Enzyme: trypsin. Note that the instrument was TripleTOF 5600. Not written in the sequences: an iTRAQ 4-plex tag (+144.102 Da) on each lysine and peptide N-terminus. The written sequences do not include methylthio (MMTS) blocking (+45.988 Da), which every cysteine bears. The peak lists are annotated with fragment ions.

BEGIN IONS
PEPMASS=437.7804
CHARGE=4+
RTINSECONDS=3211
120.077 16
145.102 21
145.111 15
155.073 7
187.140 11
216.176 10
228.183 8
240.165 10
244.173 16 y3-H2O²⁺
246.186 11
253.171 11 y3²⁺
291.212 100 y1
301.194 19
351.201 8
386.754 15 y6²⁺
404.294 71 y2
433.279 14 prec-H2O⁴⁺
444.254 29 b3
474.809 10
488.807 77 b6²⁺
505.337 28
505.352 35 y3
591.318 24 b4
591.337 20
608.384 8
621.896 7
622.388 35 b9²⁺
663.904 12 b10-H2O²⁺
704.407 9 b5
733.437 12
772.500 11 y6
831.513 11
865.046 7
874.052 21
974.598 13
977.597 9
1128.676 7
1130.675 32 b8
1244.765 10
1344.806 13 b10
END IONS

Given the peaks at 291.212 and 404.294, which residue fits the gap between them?
Between the peaks lies a gap of 113.082, matching leucine or isoleucine (L/I), for which the residue mass is 113.084.

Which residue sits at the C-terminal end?
K = lysine.

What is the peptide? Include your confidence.
VAEFLKPGITLK
Confidence: confident

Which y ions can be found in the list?
y1, y2, y3 and y6.

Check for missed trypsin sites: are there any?
No site was missed.